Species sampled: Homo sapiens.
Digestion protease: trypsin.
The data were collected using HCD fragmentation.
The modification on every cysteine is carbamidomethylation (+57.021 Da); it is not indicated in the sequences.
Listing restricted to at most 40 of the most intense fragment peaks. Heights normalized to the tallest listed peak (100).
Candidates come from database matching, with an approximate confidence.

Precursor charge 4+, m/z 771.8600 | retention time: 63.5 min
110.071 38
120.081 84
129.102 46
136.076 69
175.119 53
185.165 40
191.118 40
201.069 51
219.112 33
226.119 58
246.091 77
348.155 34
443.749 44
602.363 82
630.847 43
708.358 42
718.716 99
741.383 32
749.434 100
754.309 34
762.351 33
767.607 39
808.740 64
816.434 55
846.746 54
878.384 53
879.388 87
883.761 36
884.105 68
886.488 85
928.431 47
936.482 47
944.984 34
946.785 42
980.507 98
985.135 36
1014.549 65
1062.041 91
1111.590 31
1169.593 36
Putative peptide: MNGDQN[+0.9840]SDVYAQEKQDFVQHFSQIVR (40%); or MNGDQ[+0.9840]NSDVYAQEKQDFVQHFSQIVR (35%); or MN[+0.9840]GDQNSDVYAQEKQDFVQHFSQIVR (10%); or MNGDQNSDVYAQEKQDFVQHFSQIVR at M+1 (10%)
Protein match: Farnesyl pyrophosphate synthase (FDPS, P14324)
Organism: Homo sapiens
Measured neutral mass: 3083.411 Da
Peak identities for the leading candidate:
110.071 38 imm. H
120.081 84 imm. F
129.102 46 ?
136.076 69 imm. Y
175.119 53 y1
185.165 40 ?
191.118 40 ?
201.069 51 ?
219.112 33 ?
226.119 58 ?
246.091 77 b2
348.155 34 ?
443.749 44 y7²⁺
602.363 82 y5
630.847 43 y10²⁺
708.358 42 y17³⁺
718.716 99 ?
741.383 32 y18³⁺
749.434 100 y6
754.309 34 ?
762.351 33 ?
767.607 39 p-NH3⁴⁺
808.740 64 y20³⁺
816.434 55 y13²⁺
846.746 54 ?
878.384 53 ?
879.388 87 ?
883.761 36 ?
884.105 68 ?
886.488 85 y7
928.431 47 ?
936.482 47 y15-NH3²⁺
944.984 34 y15²⁺
946.785 42 ?
980.507 98 y16²⁺
985.135 36 y25³⁺
1014.549 65 y8
1062.041 91 y17²⁺
1111.590 31 ?
1169.593 36 ?